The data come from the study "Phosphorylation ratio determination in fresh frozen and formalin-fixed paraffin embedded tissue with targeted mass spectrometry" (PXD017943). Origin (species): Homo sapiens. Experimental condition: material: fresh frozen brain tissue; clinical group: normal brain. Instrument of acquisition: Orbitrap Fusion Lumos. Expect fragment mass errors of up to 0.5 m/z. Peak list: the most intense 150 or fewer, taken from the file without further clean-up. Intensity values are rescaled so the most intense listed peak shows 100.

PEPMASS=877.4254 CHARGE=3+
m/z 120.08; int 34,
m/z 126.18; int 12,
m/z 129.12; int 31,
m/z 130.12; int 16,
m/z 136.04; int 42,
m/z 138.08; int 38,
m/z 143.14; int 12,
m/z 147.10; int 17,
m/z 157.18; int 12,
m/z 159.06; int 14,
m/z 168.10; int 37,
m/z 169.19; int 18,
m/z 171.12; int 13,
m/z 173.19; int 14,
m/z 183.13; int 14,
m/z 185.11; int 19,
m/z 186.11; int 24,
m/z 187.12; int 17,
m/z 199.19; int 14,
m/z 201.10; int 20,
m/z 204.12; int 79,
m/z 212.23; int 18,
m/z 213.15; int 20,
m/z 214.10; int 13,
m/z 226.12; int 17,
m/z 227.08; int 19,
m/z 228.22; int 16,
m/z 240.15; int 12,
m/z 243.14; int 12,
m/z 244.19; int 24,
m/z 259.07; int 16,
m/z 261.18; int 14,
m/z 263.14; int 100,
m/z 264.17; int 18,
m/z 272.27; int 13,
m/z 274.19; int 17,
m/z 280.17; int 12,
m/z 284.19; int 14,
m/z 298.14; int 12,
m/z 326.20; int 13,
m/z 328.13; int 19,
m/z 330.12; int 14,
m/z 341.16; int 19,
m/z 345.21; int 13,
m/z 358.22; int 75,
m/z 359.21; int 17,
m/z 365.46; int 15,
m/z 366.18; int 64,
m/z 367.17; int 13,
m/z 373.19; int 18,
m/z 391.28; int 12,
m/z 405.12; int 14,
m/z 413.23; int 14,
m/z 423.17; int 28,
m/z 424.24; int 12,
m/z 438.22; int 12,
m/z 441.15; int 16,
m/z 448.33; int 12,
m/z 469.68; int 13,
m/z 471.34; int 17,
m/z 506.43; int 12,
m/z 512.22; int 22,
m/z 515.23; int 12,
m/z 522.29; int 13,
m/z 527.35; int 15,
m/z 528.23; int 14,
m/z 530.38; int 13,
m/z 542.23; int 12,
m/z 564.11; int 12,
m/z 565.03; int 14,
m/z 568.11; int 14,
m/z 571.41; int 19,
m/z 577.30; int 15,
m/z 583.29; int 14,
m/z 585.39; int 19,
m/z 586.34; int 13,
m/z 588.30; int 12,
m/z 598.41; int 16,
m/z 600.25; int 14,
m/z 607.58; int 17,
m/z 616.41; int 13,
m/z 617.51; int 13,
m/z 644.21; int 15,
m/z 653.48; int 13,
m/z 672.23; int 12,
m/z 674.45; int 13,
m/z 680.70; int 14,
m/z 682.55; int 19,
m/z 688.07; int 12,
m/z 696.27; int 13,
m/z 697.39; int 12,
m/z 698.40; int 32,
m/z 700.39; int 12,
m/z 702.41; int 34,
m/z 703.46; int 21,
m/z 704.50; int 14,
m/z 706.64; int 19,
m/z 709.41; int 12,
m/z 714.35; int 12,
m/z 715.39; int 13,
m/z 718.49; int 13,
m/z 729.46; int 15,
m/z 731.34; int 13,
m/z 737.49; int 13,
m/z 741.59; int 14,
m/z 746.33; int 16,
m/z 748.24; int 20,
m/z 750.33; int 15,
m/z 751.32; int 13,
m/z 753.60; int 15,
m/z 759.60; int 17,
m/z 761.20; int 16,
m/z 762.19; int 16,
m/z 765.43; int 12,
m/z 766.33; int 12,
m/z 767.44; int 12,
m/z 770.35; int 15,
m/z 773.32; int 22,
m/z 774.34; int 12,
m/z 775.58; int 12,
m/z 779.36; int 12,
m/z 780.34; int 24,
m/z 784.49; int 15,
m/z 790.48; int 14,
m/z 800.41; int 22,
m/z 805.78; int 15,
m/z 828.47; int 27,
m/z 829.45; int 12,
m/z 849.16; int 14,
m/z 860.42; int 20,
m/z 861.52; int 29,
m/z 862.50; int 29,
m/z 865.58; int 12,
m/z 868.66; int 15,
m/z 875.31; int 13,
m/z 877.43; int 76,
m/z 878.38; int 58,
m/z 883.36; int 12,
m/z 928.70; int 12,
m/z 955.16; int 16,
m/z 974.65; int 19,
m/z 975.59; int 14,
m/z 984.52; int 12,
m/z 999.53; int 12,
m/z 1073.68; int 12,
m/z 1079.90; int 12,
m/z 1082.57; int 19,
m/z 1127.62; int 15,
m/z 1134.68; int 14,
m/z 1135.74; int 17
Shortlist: {"YDKLT[+79.9663]VPDDIAANC[+57.0215]IYLNIPNK": "99%"}
Precursor mass error: +1.7 ppm
Order taken from the database: Y1-K3, L4-V6, P7-N13, C14-I15
Peak identities: [(204.12, "b3^2"), (358.22, "y3"), (136.04, "Y immonium"), (702.41, "b6-H3PO4"), (698.40, "y6"), (129.12, "y1-H2O"), (861.52, "y7"), (800.41, "b6"), (974.65, "y8 or b17-H3PO4^2"), (585.39, "y5"), (471.34, "y4"), (359.21, "y3+i"), (147.10, "y1"), (1127.62, "b9 or y20-H3PO4^2"), (261.18, "y2"), (1134.68, "y9")]